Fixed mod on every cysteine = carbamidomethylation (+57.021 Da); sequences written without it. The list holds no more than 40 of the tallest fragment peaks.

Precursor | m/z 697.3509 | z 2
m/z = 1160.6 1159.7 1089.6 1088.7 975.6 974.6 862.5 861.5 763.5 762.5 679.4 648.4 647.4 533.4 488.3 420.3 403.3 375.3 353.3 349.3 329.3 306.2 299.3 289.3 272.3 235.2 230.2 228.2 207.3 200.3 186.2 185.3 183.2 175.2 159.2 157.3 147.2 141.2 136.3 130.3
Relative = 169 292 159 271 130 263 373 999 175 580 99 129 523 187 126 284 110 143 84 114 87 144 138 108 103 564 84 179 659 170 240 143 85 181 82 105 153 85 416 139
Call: AYANIVDNIMNR - very strong
PTMs: none
Theoretical neutral mass: 1392.6820 Da
Mass error: +3.8 ppm
Matched intensity: 75%
Bond coverage: 7 of 11
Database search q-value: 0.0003
From protein: Long-chain-fatty acid-CoA ligase protein, putative (Tb11.02.2070, Q385W8)
Position in protein: 329-340
Organism: Trypanosoma brucei
Precursor neutral mass: 1392.687 Da
Residues whose order the peaks leave open: A1-Y2, N4-I5, N8-M10
Annotated peaks: imm Y 136.3; y1-18 157.3; y1 175.2; a2 207.3; b2 235.2; y2-17 272.3; y2 289.3; b3 306.2; b4-17 or y3-17 403.3; b4 or y3 420.3; b5 or y4 533.4; y5 647.4; y5 M+1 648.4; y6 762.5; y6 M+1 763.5; y7 861.5; y7 M+1 862.5; y8 or b9 974.6; y9 1088.7; y9 M+1 1089.6; y10 1159.7; y10 M+1 1160.6

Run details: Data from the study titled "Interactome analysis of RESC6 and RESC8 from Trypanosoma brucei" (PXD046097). The sample is from Trypanosoma brucei. Recorded for this sample: strain: procyclic form 29-13; material: mitochondrial extract; extract: streptavidin pulldown of biotinylated proteins; genotype: RESC8-TurboID, RESC14 RNAi. The proteins underwent trypsin digestion. Precursors were fragmented using HCD; instrument: Orbitrap Fusion Lumos. Low-resolution MS/MS; allow 0.5 m/z on fragment masses.